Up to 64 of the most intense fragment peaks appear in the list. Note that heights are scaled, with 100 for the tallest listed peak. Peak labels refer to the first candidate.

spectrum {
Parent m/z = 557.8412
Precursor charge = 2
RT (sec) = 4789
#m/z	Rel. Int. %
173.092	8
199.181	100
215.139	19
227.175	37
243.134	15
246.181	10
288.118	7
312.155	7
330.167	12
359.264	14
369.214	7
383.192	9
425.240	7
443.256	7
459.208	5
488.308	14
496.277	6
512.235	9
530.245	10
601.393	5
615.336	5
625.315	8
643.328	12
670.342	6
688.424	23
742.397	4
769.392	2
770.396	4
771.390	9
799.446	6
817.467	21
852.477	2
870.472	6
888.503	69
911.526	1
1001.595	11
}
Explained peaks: y2 = 246.181, y3 = 359.264, y4 = 488.308, y5 = 601.393, y6 = 688.424, y7 = 817.467, y8 = 888.503, y9 = 1001.595, b2 = 227.175, b5-H2O = 496.277, a2 = 199.181, IE-CO internal = 215.139, IE internal = 243.134, AES internal = 288.118, ESI-H2O internal = 312.155, ESI internal = 330.167, ESIE internal = 459.208
Candidates:
1) LLAESIELVK, high
Calculated monoisotopic mass: 1113.6645 Da
Precursor error: +3.0 ppm
Bond coverage: 8 of 9
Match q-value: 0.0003
From protein: Albumin 2-like (LOC106570911, A0A1S3M7K5)
Position in protein: 598-607
Taxon: Salmo salar
Order not shown by the fragments: V9-K10

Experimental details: The sample was prepared from Salmo salar. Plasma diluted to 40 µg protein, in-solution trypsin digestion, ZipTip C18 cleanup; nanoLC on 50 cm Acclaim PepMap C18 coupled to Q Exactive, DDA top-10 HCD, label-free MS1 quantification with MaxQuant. Sample details: material: blood plasma. The digestion used trypsin. Source instrument: Q Exactive.